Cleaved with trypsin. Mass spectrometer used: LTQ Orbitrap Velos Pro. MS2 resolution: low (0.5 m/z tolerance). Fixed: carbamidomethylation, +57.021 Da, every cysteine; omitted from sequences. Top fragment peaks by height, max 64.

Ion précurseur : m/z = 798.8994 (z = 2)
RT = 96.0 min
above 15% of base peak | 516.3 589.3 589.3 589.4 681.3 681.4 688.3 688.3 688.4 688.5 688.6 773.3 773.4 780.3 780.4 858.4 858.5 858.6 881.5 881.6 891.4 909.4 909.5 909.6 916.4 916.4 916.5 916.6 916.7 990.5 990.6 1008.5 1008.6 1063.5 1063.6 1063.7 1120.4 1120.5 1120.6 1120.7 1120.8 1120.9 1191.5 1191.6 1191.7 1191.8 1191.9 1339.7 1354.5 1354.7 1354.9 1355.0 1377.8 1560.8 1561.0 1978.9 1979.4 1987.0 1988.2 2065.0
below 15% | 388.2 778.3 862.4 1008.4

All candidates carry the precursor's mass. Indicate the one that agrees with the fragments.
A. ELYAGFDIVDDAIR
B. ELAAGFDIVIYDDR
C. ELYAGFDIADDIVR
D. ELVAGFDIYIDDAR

The answer is A, ELYAGFDIVDDAIR.

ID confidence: 99%
Labelled peaks:
1354.7 y12
1120.6 y10
916.5 y8
688.4 y6
589.3 y5
1191.6 y11
909.5 b8
1063.6 y9
881.5 a8
990.6 b9-H2O
1008.5 b9
891.4 b8-H2O
681.3 b6
516.3 b5-H2O
778.3 b7-H2O
388.2 b3-H2O